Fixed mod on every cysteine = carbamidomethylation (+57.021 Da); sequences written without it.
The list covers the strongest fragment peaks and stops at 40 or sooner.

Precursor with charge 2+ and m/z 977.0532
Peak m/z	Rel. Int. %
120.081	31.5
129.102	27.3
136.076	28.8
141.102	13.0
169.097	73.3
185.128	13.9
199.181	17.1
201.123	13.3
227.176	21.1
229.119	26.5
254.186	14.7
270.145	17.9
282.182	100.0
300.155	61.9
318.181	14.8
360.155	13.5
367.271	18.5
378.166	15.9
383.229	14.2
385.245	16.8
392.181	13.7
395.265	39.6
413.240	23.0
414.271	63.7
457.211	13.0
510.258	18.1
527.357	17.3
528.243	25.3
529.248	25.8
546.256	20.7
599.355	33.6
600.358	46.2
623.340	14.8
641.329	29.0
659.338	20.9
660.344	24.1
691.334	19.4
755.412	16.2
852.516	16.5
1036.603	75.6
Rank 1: LDAIIDYLPSPLDIPAVK (0.90)
Mods: none
Molecular formula: C92H149N19O27
Explained intensity: 47%
Backbone bonds with an ion: 7 of 17
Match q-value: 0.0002
Neutral mass: 1952.092 Da
Peptide ends: one end was not made by the enzyme
Stretches of unproven order: L1-D2, I5-L8, P9-S10, P11-D13, P15-K18
What each peak is:
  129.10 y1-H2O
  136.08 Imm-Y
  201.12 a2
  229.12 b2
  282.18 IPA internal
  300.16 b3
  385.25 a4
  392.18 IDY internal
  413.24 b4
  414.27 y4
  510.26 PSPLD internal
  527.36 y5
  623.34 b6-H2O
  852.52 y8
  1036.60 y10

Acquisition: Digestion was done with trypsin. How were the spectra acquired? On Orbitrap Exploris 480, using HCD.